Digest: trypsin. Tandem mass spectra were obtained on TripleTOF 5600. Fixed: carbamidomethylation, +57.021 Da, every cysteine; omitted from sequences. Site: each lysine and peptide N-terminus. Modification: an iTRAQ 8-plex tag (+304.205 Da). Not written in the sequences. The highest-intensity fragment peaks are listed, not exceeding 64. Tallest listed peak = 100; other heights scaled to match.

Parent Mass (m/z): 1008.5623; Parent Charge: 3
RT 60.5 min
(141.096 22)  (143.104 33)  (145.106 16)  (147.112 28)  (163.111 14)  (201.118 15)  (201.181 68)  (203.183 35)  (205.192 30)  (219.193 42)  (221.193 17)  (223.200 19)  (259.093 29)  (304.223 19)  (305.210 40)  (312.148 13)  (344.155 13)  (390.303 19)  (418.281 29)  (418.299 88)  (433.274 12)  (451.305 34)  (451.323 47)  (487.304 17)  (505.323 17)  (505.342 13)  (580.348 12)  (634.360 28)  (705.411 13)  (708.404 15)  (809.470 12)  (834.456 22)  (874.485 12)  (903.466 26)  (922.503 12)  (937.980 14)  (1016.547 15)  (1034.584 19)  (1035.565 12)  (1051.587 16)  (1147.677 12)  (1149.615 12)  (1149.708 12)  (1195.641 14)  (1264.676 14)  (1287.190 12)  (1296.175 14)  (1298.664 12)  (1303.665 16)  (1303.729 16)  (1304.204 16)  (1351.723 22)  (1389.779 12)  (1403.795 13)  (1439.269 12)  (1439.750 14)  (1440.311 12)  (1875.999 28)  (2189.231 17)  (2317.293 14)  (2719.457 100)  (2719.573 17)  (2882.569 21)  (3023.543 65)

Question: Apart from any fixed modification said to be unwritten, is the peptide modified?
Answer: No.

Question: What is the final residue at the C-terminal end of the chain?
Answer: That is lysine (K).

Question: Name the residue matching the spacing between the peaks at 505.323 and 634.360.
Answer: The separation is 129.037, consistent with glutamate (E) at residue mass 129.043.

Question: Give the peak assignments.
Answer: 390.303 = a1, 418.299 = b1, 451.323 = y1, 505.323 = b2, 634.360 = b3, 705.411 = b4, 809.470 = y4, 834.456 = b5, 874.485 = y12++, 903.466 = b6-H2O, 1016.547 = b7-H2O, 1034.584 = b7, 1051.587 = b16++, 1149.615 = b18-H2O++, 1195.641 = y18++, 1287.190 = b20++, 1389.779 = b10

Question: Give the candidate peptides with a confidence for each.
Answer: LSEAESLLEIVRDDLNLTQEK
Probability correct: 0.99
Lower-ranked matches: none

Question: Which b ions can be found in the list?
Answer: b1, b2, b3, b4, b5, b7, b10, b16 and b20.

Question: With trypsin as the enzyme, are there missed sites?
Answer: The sequence shows 1: after R12.